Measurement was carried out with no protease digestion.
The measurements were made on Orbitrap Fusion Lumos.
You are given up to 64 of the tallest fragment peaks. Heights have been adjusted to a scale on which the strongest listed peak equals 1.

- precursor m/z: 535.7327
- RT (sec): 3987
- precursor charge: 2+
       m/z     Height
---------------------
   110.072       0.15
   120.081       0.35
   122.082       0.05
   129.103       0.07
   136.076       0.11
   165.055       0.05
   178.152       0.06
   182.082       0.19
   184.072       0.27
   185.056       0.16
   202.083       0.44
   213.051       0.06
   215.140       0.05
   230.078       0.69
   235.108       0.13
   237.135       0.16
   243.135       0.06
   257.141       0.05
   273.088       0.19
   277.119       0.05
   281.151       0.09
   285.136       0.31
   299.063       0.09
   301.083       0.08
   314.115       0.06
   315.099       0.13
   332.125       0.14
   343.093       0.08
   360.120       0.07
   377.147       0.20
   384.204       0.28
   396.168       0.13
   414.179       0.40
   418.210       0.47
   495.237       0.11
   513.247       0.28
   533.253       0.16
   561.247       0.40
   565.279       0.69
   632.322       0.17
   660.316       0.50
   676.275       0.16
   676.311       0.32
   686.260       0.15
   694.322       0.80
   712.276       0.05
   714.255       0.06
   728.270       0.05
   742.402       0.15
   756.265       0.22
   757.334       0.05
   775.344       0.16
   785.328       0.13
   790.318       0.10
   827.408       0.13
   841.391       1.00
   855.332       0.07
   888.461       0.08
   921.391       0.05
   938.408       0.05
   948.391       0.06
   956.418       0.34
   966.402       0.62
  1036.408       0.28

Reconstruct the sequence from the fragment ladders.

Precursor (2+) at m/z 535.7327: neutral mass 1069.451 Da.

Take water plus a proton (19.018) as the start and read the y series from the C-terminus:
y1 182.082: +163.064 = Y
y2 281.151: +99.069 = V
y3 418.210: +137.059 = H
y4 565.279: +147.069 = F
y5 694.322: +129.043 = E
y6 841.391: +147.069 = F
y7 956.418: +115.027 = D
What remains between the final y ion and the whole peptide (MH+)? 114.04 = N

Start at 1.007 (a proton) and follow the b series from the N-terminus:
b2 230.078: +229.071 = a mass that would fit D + N
b3 377.147: +147.069 = F
b(n) 790.318: +413.171 = a gap of unknown composition
What is left from the last b ion to MH+ less water: 262.13 = a mass that would fit V + Y

For the matched peptide, NDFEFHVY, the calculated mass is 1069.451 Da.

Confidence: 0.99
Assigned peaks:
  110.072 immonium H
  120.081 immonium F
  136.076 immonium Y
  182.082 y1
  202.083 a2
  213.051 b2-NH3
  230.078 b2
  237.135 int(HV)
  257.141 int(FH-CO)
  277.119 int(FE)
  281.151 y2
  285.136 int(FH)
  360.120 b3-NH3
  377.147 b3
  384.204 int(FHV)
  396.168 int(EFH-H2O)
  414.179 int(EFH)
  418.210 y3
  513.247 int(EFHV)
  561.247 int(FEFH)
  565.279 y4
  676.311 y5-H2O
  694.322 y5
  790.318 b6
  841.391 y6
  938.408 y7-H2O
  956.418 y7